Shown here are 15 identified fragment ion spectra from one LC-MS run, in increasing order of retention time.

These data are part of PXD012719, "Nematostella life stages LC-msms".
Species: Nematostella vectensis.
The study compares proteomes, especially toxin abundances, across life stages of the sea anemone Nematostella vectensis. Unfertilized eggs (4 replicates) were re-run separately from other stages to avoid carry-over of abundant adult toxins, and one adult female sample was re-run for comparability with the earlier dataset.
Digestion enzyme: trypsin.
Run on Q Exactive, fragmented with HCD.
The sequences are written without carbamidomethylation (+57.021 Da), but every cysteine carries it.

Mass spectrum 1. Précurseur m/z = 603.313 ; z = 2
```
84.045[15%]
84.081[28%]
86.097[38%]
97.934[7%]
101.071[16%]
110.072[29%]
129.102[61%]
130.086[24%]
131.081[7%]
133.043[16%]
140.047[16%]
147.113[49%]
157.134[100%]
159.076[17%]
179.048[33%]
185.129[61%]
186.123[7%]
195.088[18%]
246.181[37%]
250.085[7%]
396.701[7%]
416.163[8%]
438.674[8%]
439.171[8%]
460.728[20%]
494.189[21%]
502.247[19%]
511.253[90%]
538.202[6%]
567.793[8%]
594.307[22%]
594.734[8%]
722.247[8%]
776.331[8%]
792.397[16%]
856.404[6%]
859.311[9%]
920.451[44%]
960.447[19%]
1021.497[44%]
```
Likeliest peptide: ALTGACKEEVK
Chance of being right: 0.99
Could also be: nothing close
Organism: Nematostella vectensis
Assignments: 147.113 = y1; 246.181 = y2; 792.397 = y6; 396.701 = y6^2; 920.451 = y8; 460.728 = y8^2; 1021.497 = y9; 511.253 = y9^2; 567.793 = y10^2; 185.129 = b2; 960.447 = b9; 129.102 = y1-H2O; 130.086 = y1-NH3; 502.247 = y9-H2O^2; 157.134 = a2; 594.307 = prec-H2O^2; 131.081 = internal TG-CO; 159.076 = internal TG; 84.045 = immonium E-H2O; 84.081 = immonium K-NH3; 86.097 = immonium L/I; 133.043 = immonium C(cam)

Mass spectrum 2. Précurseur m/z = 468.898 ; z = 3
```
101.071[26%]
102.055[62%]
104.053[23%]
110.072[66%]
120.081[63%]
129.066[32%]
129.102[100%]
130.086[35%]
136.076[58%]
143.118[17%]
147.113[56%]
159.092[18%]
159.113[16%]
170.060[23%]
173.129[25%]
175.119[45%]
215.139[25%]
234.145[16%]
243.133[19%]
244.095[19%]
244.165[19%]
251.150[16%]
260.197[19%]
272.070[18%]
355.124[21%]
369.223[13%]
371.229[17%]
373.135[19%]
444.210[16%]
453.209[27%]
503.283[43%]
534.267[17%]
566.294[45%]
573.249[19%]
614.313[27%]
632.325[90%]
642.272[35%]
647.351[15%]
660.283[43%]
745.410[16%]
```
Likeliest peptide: KEGEESLEDQLK
Chance of being right: 0.90
Could also be: nothing close
Organism: Nematostella vectensis
Assignments: 147.113 = y1; 260.197 = y2; 503.283 = y4; 632.325 = y5; 745.410 = y6; 444.210 = b4; 573.249 = b5; 660.283 = b6; 129.102 = y1-H2O; 130.086 = y1-NH3; 371.229 = y3-NH3; 614.313 = y5-H2O; 642.272 = b6-H2O; 355.124 = internal EDQ-H2O; 373.135 = internal EDQ; 101.071 = immonium Q; 102.055 = immonium E

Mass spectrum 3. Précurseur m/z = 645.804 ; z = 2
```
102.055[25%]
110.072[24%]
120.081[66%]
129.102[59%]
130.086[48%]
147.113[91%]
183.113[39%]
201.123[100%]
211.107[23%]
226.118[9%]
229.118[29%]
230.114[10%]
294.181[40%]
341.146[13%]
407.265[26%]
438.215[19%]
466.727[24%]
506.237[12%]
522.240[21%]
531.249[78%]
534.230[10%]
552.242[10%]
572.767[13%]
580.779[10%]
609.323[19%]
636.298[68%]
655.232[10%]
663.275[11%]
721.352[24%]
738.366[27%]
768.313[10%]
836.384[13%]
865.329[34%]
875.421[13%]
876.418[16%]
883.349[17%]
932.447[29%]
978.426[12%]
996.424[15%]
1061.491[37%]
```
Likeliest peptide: EVEGHESDLFK as its M+1 isotope
Chance of being right: 0.90
Could also be: nothing close
Assignments: 147.113 = y1; 294.181 = y2; 407.265 = y3; 609.323 = y5; 738.366 = y6; 875.421 = y7; 438.215 = y7^2; 932.447 = y8; 466.727 = y8^2; 1061.491 = y9; 531.249 = y9^2; 580.779 = y10^2; 229.118 = b2; 552.242 = b5; 341.146 = b6^2; 768.313 = b7; 883.349 = b8; 996.424 = b9; 129.102 = y1-H2O; 130.086 = y1-NH3; 522.240 = y9-H2O^2; 211.107 = b2-H2O; 534.230 = b5-H2O; 663.275 = b6-H2O; 865.329 = b8-H2O; 102.055 = a1; 201.123 = a2; 636.298 = prec-H2O^2; 110.072 = immonium H; 120.081 = immonium F; 876.418 = y7 M+1

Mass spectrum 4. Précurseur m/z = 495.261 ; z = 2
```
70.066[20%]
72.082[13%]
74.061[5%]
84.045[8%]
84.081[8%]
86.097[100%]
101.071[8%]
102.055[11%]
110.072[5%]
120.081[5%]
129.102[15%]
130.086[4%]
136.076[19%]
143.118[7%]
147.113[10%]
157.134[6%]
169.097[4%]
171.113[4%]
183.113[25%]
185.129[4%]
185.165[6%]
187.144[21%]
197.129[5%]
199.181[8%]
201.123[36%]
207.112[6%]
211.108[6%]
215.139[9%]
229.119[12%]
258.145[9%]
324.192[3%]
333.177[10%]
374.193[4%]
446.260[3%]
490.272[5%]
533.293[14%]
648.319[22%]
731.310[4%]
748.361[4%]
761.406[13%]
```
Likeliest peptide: EVLDSLGEK
Chance of being right: 0.99
Could also be: nothing close
Organism: Nematostella vectensis
Assignments: 147.113 = y1; 333.177 = y3; 446.260 = y4; 533.293 = y5; 648.319 = y6; 761.406 = y7; 229.119 = b2; 129.102 = y1-H2O; 130.086 = y1-NH3; 258.145 = y2-H2O; 211.108 = b2-H2O; 324.192 = b3-H2O; 102.055 = a1; 201.123 = a2; 143.118 = internal LG-CO; 171.113 = internal LG; 72.082 = immonium V; 84.045 = immonium E-H2O; 84.081 = immonium K-NH3; 86.097 = immonium L/I

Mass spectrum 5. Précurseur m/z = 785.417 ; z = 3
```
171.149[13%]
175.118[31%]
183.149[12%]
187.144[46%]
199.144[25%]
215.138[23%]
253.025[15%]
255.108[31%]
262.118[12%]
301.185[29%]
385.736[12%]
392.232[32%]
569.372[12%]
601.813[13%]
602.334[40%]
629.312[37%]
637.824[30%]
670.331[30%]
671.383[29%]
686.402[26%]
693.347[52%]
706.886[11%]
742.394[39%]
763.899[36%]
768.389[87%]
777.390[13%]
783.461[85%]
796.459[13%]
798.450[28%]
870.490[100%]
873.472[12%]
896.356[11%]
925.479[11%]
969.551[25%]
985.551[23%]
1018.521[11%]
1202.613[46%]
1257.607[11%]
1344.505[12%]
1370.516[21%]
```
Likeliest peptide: TILHHPVSQEDQVSPPVELTK
Chance of being right: 0.90
Could also be: nothing close
Organism: Nematostella vectensis
Assignments: 686.402 = y6; 783.461 = y7; 392.232 = y7^2; 870.490 = y8; 969.551 = y9; 215.138 = b2; 602.334 = b5; 798.450 = b7; 1257.607 = b11; 629.312 = b11^2; 693.347 = b12^2; 777.390 = b14-H2O^2; 187.144 = a2

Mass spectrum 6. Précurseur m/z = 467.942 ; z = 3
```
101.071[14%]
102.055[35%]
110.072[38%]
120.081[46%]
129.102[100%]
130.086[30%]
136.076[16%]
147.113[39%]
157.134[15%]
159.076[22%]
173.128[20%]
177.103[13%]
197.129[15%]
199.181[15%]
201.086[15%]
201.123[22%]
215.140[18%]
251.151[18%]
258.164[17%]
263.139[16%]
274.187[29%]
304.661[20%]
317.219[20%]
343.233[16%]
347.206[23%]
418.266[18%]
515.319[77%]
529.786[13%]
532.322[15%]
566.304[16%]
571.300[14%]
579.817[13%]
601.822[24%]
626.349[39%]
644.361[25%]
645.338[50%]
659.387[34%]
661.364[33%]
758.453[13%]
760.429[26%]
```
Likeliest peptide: VKVFGAGVEPTGLK
Chance of being right: 0.90
Could also be: nothing close
Organism: Nematostella vectensis
Assignments: 147.113 = y1; 317.219 = y3; 418.266 = y4; 515.319 = y5; 258.164 = y5^2; 644.361 = y6; 659.387 = b7; 758.453 = b8; 129.102 = y1-H2O; 130.086 = y1-NH3; 201.123 = y4-NH3^2; 626.349 = y6-H2O; 102.055 = immonium E; 120.081 = immonium F

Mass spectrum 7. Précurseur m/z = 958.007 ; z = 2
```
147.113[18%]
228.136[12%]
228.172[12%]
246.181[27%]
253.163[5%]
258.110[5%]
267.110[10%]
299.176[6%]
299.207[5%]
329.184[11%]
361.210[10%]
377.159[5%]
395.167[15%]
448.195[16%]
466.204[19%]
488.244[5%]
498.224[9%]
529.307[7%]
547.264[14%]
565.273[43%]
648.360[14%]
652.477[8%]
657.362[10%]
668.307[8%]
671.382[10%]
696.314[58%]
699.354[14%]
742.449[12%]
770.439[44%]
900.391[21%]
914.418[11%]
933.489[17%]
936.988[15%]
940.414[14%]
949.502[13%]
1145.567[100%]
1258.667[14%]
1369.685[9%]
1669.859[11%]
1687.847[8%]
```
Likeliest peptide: VKATEQIPDGLDSTVDVK
Chance of being right: 0.99
Could also be: nothing close
Assignments: 147.113 = y1; 246.181 = y2; 361.210 = y3; 648.360 = y6; 933.489 = y9; 1145.567 = y11; 1258.667 = y12; 1687.847 = y16; 228.172 = b2; 299.207 = b3; 529.307 = b5; 657.362 = b6; 770.439 = b7; 1669.859 = b16; 1369.685 = y13-NH3; 742.449 = a7; 949.502 = prec-NH3^2; 258.110 = internal EQ; 498.224 = internal PDGLD

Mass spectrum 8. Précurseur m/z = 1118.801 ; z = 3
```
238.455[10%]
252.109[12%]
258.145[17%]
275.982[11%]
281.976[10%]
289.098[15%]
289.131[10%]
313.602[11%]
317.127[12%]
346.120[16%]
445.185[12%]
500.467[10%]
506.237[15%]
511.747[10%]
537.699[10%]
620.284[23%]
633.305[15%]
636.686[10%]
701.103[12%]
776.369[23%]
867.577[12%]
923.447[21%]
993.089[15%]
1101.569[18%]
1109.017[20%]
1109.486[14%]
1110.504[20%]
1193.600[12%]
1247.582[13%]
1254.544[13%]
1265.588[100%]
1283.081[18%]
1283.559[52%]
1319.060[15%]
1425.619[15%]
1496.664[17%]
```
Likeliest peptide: VGCQCNAGWTGEHCLQACPSGTFGVNCAQK
Chance of being right: 0.90
Could also be: nothing close
Organism: Nematostella vectensis
Assignments: 506.237 = y4; 620.284 = y5; 776.369 = y7; 923.447 = y8; 1265.588 = y12; 633.305 = y12^2; 1425.619 = y13; 1496.664 = y14; 1254.544 = y22^2; 317.127 = b3; 445.185 = b4; 258.145 = y2-NH3; 1247.582 = y12-H2O; 289.131 = a3; 289.098 = internal CQ

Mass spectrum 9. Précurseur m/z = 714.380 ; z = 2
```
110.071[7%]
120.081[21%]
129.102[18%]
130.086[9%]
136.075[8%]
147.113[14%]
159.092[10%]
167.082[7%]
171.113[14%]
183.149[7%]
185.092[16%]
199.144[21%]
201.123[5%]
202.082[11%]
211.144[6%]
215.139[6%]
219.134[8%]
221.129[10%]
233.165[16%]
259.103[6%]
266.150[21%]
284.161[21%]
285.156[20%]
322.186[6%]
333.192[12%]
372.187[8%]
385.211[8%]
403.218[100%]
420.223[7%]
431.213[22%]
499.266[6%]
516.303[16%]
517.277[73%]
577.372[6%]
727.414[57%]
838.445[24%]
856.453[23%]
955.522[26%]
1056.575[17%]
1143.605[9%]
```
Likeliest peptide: LGNSTVEPLPSWK
Chance of being right: 0.99
Could also be: nothing close
Organism: Nematostella vectensis
Assignments: 147.113 = y1; 333.192 = y2; 420.223 = y3; 517.277 = y4; 727.414 = y6; 856.453 = y7; 955.522 = y8; 1056.575 = y9; 1143.605 = y10; 171.113 = b2; 285.156 = b3; 372.187 = b4; 129.102 = y1-H2O; 130.086 = y1-NH3; 499.266 = y4-H2O; 838.445 = y7-H2O; 167.082 = internal PS-H2O; 183.149 = internal PL-CO; 185.092 = internal PS; 201.123 = internal TV; 202.082 = internal NS; 211.144 = internal PL; 259.103 = internal GNS; 159.092 = immonium W

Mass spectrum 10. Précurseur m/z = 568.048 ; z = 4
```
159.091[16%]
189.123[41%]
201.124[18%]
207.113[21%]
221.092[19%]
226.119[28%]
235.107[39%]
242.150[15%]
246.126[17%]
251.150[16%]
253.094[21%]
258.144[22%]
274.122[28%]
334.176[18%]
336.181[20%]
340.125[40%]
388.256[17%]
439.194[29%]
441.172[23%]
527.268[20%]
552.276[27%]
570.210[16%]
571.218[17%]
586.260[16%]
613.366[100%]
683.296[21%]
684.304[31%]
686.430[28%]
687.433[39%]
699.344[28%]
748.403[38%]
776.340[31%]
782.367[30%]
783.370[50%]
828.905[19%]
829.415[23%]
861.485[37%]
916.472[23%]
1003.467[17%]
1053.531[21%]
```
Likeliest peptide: LSDHVFYQILHSTDPQLQK
Chance of being right: 0.90
Could also be: nothing close
Organism: Nematostella vectensis
Assignments: 388.256 = y3; 613.366 = y5; 916.472 = y8; 1053.531 = y9; 527.268 = y9^2; 201.124 = b2; 552.276 = b5; 699.344 = b6; 828.905 = b14^2; 258.144 = y2-NH3; 340.125 = internal SDH; 439.194 = internal FYQ; 441.172 = internal HSTD; 829.415 = b14^2 M+1

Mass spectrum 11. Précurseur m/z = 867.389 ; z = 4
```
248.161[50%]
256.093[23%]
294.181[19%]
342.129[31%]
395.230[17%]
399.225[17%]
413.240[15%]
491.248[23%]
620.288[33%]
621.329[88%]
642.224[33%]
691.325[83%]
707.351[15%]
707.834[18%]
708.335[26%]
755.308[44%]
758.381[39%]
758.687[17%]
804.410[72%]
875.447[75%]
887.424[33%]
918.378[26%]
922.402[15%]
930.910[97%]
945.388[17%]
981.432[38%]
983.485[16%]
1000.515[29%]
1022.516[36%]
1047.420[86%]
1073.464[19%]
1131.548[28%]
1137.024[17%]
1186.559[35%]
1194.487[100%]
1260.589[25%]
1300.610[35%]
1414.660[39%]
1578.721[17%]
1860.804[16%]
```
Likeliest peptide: NTCEHIYEFPTLTPDEMQEMIEHPFETK
Chance of being right: 0.99
Could also be: nothing close
Organism: Nematostella vectensis
Assignments: 248.161 = y2; 621.329 = y5; 758.381 = y6; 887.424 = y7; 1000.515 = y8; 1131.548 = y9; 1260.589 = y10; 1860.804 = y15; 930.910 = y15^2; 981.432 = y16^2; 1137.024 = y19^2; 642.224 = b5; 755.308 = b6; 918.378 = b7; 1047.420 = b8; 1194.487 = b9; 983.485 = y8-NH3; 922.402 = y15-NH3^2; 342.129 = internal PDE; 413.240 = internal PTLT

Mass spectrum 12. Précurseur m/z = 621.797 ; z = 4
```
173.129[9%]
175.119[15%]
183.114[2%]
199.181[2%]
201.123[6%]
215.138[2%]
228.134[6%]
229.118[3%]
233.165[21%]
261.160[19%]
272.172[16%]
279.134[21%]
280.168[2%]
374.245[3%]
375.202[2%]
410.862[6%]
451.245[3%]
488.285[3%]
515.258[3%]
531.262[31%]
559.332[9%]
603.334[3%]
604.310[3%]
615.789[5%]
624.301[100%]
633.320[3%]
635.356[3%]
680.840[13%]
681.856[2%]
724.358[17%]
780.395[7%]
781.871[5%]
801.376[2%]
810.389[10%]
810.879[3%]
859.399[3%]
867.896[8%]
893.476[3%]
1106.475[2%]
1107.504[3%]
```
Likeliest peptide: FLLNFDDGDSIWCNLDEVRR
Chance of being right: 0.99
Could also be: nothing close
Organism: Nematostella vectensis
Assignments: 175.119 = y1; 559.332 = y4; 280.168 = y4^2; 451.245 = y7^2; 531.262 = y8^2; 624.301 = y9^2; 680.840 = y10^2; 724.358 = y11^2; 781.871 = y12^2; 810.389 = y13^2; 867.896 = y14^2; 261.160 = b2; 374.245 = b3; 488.285 = b4; 635.356 = b5; 615.789 = y9-NH3^2; 801.376 = y13-H2O^2; 1106.475 = b10-H2O; 233.165 = a2; 173.129 = internal SI-CO; 183.114 = internal SI-H2O; 201.123 = internal SI; 228.134 = internal LN; 229.118 = internal LD; 375.202 = internal LNF

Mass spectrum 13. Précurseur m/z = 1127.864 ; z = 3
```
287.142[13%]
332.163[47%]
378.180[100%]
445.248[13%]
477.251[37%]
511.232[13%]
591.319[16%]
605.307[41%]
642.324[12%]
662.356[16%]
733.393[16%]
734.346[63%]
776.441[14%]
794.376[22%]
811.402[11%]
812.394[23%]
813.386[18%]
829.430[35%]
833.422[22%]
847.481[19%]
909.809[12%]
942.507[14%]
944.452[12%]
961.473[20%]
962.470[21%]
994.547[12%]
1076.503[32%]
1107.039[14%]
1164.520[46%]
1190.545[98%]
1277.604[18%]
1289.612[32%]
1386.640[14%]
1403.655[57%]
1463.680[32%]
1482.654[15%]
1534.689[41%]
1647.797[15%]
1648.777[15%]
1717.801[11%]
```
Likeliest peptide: SLMIGNNVIEDTENGFLMNVNDQVEQVCAK
Chance of being right: 0.99
Could also be: nothing close
Organism: Nematostella vectensis
Assignments: 378.180 = y3; 477.251 = y4; 605.307 = y5; 734.346 = y6; 833.422 = y7; 961.473 = y8; 1076.503 = y9; 1190.545 = y10; 1289.612 = y11; 1403.655 = y12; 1534.689 = y13; 1647.797 = y14; 332.163 = b3; 445.248 = b4; 829.430 = b8; 942.507 = b9; 944.452 = y8-NH3; 1386.640 = y12-NH3; 812.394 = b8-NH3; 962.470 = y8 M+1

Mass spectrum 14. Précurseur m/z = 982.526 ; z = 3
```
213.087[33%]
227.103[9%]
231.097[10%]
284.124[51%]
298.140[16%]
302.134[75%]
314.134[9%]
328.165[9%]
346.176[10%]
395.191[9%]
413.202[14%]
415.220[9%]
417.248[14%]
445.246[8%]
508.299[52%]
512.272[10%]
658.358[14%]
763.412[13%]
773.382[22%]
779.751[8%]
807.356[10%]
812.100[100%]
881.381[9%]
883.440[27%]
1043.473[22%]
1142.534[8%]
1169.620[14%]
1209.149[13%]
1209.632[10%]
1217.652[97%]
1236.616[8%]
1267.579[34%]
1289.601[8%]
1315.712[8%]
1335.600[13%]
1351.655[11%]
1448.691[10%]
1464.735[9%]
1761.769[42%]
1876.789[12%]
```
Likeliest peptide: VSEPVPPTTIFSLLLDTDEKAFQGNVK
Chance of being right: 0.90
Could also be: nothing close
Organism: Nematostella vectensis
Assignments: 417.248 = y4; 763.412 = y7; 1236.616 = y11; 1351.655 = y12; 1464.735 = y13; 1217.652 = y22^2; 1315.712 = y24^2; 413.202 = b4; 512.272 = b5; 1209.149 = y22-NH3^2; 298.140 = b3-H2O; 395.191 = b4-H2O; 314.134 = internal SEP

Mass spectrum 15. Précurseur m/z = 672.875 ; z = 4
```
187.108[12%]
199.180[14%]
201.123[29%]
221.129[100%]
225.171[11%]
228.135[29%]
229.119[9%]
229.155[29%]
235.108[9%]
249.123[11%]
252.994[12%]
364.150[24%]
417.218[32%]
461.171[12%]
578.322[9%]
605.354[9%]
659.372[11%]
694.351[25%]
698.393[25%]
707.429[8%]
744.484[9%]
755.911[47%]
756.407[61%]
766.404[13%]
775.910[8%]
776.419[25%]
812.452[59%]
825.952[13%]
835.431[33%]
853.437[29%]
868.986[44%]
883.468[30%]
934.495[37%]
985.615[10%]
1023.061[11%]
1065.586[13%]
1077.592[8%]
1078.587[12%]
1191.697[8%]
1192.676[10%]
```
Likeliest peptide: SLVHSIESVIIDWSHQIQTVLKR
Chance of being right: 0.90
Could also be: nothing close
Organism: Nematostella vectensis
Assignments: 744.484 = y6; 985.615 = y8; 605.354 = y10^2; 698.393 = y11^2; 755.911 = y12^2; 812.452 = y13^2; 868.986 = y14^2; 201.123 = b2; 766.404 = b7; 853.437 = b8; 1065.586 = b10; 1191.697 = y10-H2O; 1192.676 = y10-NH3; 835.431 = b8-H2O; 934.495 = b9-H2O; 187.108 = internal SV; 229.119 = internal ID; 756.407 = y12^2 M+1